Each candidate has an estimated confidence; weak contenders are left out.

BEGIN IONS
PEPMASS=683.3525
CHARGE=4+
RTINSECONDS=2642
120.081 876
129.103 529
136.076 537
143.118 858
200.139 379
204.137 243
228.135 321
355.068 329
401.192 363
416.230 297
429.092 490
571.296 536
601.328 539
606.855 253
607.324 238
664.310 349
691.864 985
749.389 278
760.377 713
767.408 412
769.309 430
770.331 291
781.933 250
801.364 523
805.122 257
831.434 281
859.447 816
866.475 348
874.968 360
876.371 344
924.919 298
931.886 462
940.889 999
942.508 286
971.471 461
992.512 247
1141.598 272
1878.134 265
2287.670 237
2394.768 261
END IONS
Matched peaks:
- y(14)^2, 691.864
- imm F, 120.081
- b(8), 859.447
- b(7), 760.377
- y(11)^2, 571.296
- y(7), 801.364
- y(9), 971.471
- y(7)^2, 401.192
- y(6), 664.310
- internal GLG, 228.135
- y(11), 1141.598
Sequences that fit: {"AGFRDVNVFDNLGALGLGIHEMGTAR": "strong"}
PTMs: none
Molecular formula: C119H188N36O36S
Intensity explained: 36%
Backbone bonds with an ion: 7 of 25
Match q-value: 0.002
Measured neutral mass: 2729.381 Da
Termini: one end was not made by the enzyme
Order not fixed by the main ion series: A1-N7, F9-L12, G13-L15, G16-L17, G18-I19, E21-R26

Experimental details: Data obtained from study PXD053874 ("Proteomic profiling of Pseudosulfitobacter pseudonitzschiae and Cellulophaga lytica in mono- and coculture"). Species listed for the study: Cellulophaga lytica and Pseudosulfitobacter pseudonitzschiae. The sample: material: cells from agar colonies; medium: RMAR agar (1.2% agar). Proteins were subjected to digestion with trypsin. Instrument: Orbitrap Exploris 480; fragmentation: HCD.